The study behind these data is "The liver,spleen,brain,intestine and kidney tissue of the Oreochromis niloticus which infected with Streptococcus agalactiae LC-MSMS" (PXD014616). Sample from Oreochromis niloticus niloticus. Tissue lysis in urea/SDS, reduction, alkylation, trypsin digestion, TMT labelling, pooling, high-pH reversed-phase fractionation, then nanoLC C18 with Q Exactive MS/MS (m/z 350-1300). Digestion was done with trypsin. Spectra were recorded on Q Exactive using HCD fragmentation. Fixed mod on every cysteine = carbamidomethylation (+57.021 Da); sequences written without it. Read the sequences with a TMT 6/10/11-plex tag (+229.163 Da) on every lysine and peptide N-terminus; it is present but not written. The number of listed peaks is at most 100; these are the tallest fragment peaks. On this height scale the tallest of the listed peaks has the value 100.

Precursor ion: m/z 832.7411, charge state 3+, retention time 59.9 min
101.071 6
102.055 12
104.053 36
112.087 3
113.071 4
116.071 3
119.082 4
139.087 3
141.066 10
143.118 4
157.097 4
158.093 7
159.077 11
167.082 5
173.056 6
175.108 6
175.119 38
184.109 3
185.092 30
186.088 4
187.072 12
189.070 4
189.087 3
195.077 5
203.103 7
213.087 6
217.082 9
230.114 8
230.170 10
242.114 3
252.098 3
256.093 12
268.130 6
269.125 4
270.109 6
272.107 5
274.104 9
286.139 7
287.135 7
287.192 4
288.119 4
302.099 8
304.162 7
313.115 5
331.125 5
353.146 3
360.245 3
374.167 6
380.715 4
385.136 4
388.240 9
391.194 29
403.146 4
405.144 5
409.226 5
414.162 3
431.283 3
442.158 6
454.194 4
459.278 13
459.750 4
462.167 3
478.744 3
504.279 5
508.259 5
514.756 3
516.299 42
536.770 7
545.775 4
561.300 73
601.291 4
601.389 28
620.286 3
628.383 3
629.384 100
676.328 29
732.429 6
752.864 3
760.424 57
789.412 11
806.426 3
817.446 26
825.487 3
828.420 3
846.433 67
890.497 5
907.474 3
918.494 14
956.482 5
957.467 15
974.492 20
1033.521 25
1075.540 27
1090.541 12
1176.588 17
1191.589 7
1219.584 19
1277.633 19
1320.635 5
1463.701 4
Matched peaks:
175.119,y(1)
304.162,y(2)
391.194,y(3)
504.279,y(4)
561.300,y(5)
676.328,y(6)
789.412,y(7)
846.433,y(8)
974.492,y(9)
1075.540,y(10)
1176.588,y(11)
1277.633,y(12)
1463.701,y(14)
287.192,b(1)
388.240,b(2)
459.278,b(3)
516.299,b(4)
629.384,b(5)
760.424,b(6)
817.446,b(7)
918.494,b(8)
1033.521,b(9)
1090.541,b(10)
1219.584,b(11)
1320.635,b(12)
158.093,y(1)-NH3
287.135,y(2)-NH3
374.167,y(3)-NH3
828.420,y(8)-H2O
956.482,y(9)-H2O
957.467,y(9)-NH3
478.744,y(9)-H2O²⁺
360.245,a(2)
431.283,a(3)
601.389,a(5)
732.429,a(6)
890.497,a(8)
1191.589,a(11)
141.066,internal GT-H2O
159.077,internal GT
173.056,internal DG
175.108,internal TT-CO
185.092,internal TT-H2O
186.088,internal QG
187.072,internal GE
189.070,internal MG
189.087,internal TD-CO
203.103,internal TT
217.082,internal TD
230.114,internal TQ
256.093,internal GTD-H2O
270.109,internal GET-H2O
274.104,internal GTD
286.139,internal GLD
288.119,internal GET
302.099,internal DGE
331.125,internal GTDG
403.146,internal TDGE
405.144,internal MGTD
101.071,imm. Q
102.055,imm. E
104.053,imm. M
112.087,imm. R-NH3
230.170,cleaved tag
Ranking:
1. GTAGLMGTDGETTTQGLDGLSER, 0.99
Mods: only the fixed ones
Formula: C98[13C]4H171N28[15N]O41S
Monoisotopic mass: 2495.2013 Da
Mass error: +0.1 ppm
Share of listed intensity explained: 87%
Protein: Fructose-bisphosphate aldolase (ALDOB, A0A669CWB8)
Residues: 167-189
Taxon: Oreochromis niloticus
Observed mass: 2495.201 Da
Order not fixed by the main ion series: none